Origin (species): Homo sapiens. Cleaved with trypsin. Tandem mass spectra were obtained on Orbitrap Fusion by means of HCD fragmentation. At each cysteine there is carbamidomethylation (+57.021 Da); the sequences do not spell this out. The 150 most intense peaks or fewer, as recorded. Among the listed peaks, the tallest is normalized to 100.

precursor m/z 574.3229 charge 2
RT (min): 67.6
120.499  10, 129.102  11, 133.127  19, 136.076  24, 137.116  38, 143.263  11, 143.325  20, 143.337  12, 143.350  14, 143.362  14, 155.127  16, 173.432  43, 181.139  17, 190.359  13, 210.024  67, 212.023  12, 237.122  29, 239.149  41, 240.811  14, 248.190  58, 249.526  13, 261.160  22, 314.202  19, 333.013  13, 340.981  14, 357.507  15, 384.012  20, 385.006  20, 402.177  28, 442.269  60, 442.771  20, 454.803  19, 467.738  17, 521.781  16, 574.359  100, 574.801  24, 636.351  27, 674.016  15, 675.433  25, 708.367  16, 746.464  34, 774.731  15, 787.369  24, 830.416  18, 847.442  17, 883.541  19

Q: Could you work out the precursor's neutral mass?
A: Result 1146.631 Da; calc: (m/z − 1.00728) × 2.

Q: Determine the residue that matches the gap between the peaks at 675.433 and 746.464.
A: The residue matching the gap of 71.031 is alanine (A), residue mass 71.037.

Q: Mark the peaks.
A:
- 248.190: y2
- 675.433: y6
- 746.464: y7
- 883.541: y8
- 442.269: y8++
- 402.177: b3
- 787.369: b7
- 133.127: y1-H2O
- 237.122: a2
- 136.076: Y immonium
- 442.771: y8++ iso1

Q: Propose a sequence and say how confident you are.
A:
1. TYHALSNLPK(+4) - 0.99

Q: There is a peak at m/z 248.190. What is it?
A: The m/z 248.190 peak is y2, meaning the last 2 residues (PK), charge 1+.

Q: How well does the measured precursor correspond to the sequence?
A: Expected m/z 574.3240; deviation -2.0 ppm.

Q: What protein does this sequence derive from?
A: 26S proteasome non-ATPase regulatory subunit 11 (PSMD11, O00231), residues 176 to 185.